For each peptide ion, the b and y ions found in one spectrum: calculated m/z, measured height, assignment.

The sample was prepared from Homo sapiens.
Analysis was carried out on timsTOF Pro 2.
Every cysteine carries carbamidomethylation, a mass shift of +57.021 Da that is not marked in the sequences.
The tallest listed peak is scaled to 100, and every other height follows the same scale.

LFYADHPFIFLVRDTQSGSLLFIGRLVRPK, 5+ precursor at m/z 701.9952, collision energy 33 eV
261.160 <22> "b2+"
413.275 <64> "y7++"
424.223 <50> "b3+"
495.260 <54> "b4+"
496.237 <48> "b8++"
543.351 <52> "y9++"
552.779 <71> "b9++"
599.893 <59> "y10++"
610.287 <63> "b5+"
612.419 <16> "y5+"
656.435 <26> "y11++"
699.951 <37> "y12++"
728.462 <43> "y13++"
747.346 <64> "b6+"
771.978 <100> "y14++"
836.007 <28> "y15++"
844.399 <22> "b7+"
991.467 <28> "b8+"
1054.534 <58> "b18++"
1085.694 <22> "y9+"
1098.050 <58> "b19++"
1104.551 <27> "b9+"
1154.592 <32> "b20++"

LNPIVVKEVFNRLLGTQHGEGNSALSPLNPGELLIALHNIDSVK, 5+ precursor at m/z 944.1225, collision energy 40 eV
325.187 <54> "b3+"
406.717 <96> "y7++"
537.340 <69> "b5+"
555.319 <87> "y10++"
570.345 <55> "b10++"
668.403 <71> "y12++"
809.962 <91> "y15++"
812.426 <32> "y7+"
866.983 <76> "y16++"
897.535 <29> "b16++"
923.525 <54> "y17++"
925.510 <100> "y8+"
972.052 <69> "y18++"
996.547 <30> "y9+"
1015.568 <82> "y19++"
1058.605 <39> "b19++"
1109.631 <23> "y10+"
1123.126 <74> "b20++"
1151.144 <75> "y22++"
1151.637 <71> "b21++"
1208.658 <42> "b22++"
1335.799 <22> "y12+"
1436.277 <87> "b27++"
1618.916 <13> "y15+"

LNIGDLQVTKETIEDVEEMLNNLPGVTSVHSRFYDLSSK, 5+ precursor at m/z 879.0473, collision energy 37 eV
228.134 <27> "b2+"
234.145 <21> "y2+"
321.177 <13> "y3+"
341.218 <6> "b3+"
434.261 <16> "y4+"
513.267 <22> "b5+"
541.814 <29> "b10++"
551.780 <22> "y9++"
606.335 <27> "b11++"
626.351 <29> "b6+"
656.859 <62> "b12++"
712.351 <14> "y6+"
713.360 <20> "y12++"
713.401 <27> "b13++"
754.409 <19> "b7+"
763.884 <18> "y13++"
777.922 <14> "b14++"
813.418 <22> "y14++"
835.436 <30> "b15++"
841.928 <20> "y15++"
853.478 <20> "b8+"
884.970 <20> "b16++"
890.455 <100> "y16++"
946.997 <28> "y17++"
949.491 <15> "b17++"
954.525 <16> "b9+"
1004.018 <29> "y18++"
1014.013 <39> "b18++"
1015.521 <19> "y8+"
1061.040 <43> "y19++"
1079.533 <20> "b19++"
1082.620 <17> "b10+"
1117.582 <22> "y20++"
1136.075 <18> "b20++"
1183.102 <20> "y21++"
1193.096 <17> "b21++"
1211.663 <14> "b11+"
1247.623 <15> "y22++"
1250.118 <30> "b22++"
1306.660 <22> "b23++"
1312.711 <16> "b12+"
1425.795 <17> "b13+"
1669.864 <8> "b15+"

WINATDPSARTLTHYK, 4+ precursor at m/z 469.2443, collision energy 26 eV
300.171 <35> "b2+"
310.176 <24> "y2+"
414.214 <24> "b3+"
447.235 <47> "y3+"
485.251 <20> "b4+"
495.280 <35> "y8++"
538.796 <100> "y9++"
548.283 <31> "y4+"
587.322 <69> "y10++"
644.836 <31> "y11++"
695.360 <33> "y12++"
701.325 <34> "b6+"
730.878 <37> "y13++"

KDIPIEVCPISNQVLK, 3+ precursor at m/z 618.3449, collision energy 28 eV
344.703 <41> "y6++"
348.700 <63> "b6++"
357.213 <46> "b3+"
359.265 <38> "y3+"
398.234 <45> "b7++"
401.245 <31> "y7++"
449.771 <34> "y8++"
454.266 <32> "b4+"
478.250 <41> "b8++"
526.776 <10> "b9++"
529.787 <46> "y9++"
567.350 <34> "b5+"
579.321 <36> "y10++"
601.367 <29> "y5+"
626.834 <35> "b11++"
688.399 <56> "y6+"
696.393 <99> "b6+"
748.911 <33> "y13++"
795.461 <100> "b7+"
797.419 <15> "b14++"
801.483 <25> "y7+"
805.453 <20> "y14++"
898.536 <94> "y8+"
955.492 <49> "b8+"
1058.566 <40> "y9+"
1157.635 <17> "y10+"
1286.677 <23> "y11+"

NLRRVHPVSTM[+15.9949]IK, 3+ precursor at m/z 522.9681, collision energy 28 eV
384.235 <42> "b3+"
388.736 <28> "b6++"
486.796 <76> "b8++"
530.312 <90> "b9++"
639.405 <58> "b5+"
654.354 <100> "b11++"
694.380 <43> "y6+"
710.896 <70> "b12++"
776.464 <51> "b6+"
791.433 <76> "y7+"

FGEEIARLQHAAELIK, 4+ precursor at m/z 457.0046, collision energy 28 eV
260.197 <27> "y2+"
463.182 <46> "b4+"
589.854 <100> "y10++"
591.307 <49> "b10++"
644.398 <49> "y6+"
681.914 <48> "y12++"
726.865 <57> "b13++"
746.436 <66> "y13++"
781.457 <47> "y7+"
839.468 <43> "y15++"
1044.547 <39> "b9+"

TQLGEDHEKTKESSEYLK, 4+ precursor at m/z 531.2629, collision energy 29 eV
230.114 <41> "b2+"
260.197 <50> "y2+"
343.198 <47> "b3+"
423.260 <36> "y3+"
492.256 <48> "y8++"
519.746 <16> "b9++"
542.780 <56> "y9++"
552.303 <52> "y4+"
606.827 <48> "y10++"
634.318 <53> "b11++"
639.335 <31> "y5+"
671.348 <65> "y11++"
726.367 <78> "y6+"
739.878 <46> "y12++"
781.348 <33> "b7+"
797.391 <55> "y13++"
855.409 <78> "y7+"
861.913 <44> "y14++"
890.423 <100> "y15++"
931.924 <37> "b16++"
946.965 <50> "y16++"
983.504 <42> "y8+"
1084.552 <18> "y9+"
1212.647 <34> "y10+"

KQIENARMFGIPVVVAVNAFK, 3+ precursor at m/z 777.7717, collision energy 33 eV
424.255 <79> "y8++"
479.261 <66> "y4+"
522.316 <86> "y10++"
578.330 <47> "y5+"
588.303 <100> "b10++"
644.845 <96> "b11++"
649.367 <47> "y6+"
684.367 <42> "b6+"
693.372 <81> "b12++"
742.906 <52> "b13++"
748.435 <62> "y7+"
792.440 <40> "b14++"
847.504 <20> "y8+"
877.493 <36> "b16++"
981.535 <44> "y18++"
1019.567 <59> "b19++"
1038.077 <63> "y19++"
1043.625 <63> "y10+"
1093.101 <57> "b20++"
1102.106 <76> "y20++"
1118.578 <79> "b9+"
1156.709 <37> "y11+"
1175.599 <30> "b10+"
1288.683 <47> "b11+"
1360.799 <27> "y13+"

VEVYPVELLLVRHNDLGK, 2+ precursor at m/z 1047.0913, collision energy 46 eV
317.218 <100> "y3+"
328.187 <72> "b3+"
546.288 <83> "y5+"
588.303 <53> "b5+"
683.347 <75> "y6+"
839.448 <48> "y7+"
929.498 <72> "b8+"
1164.685 <51> "y10+"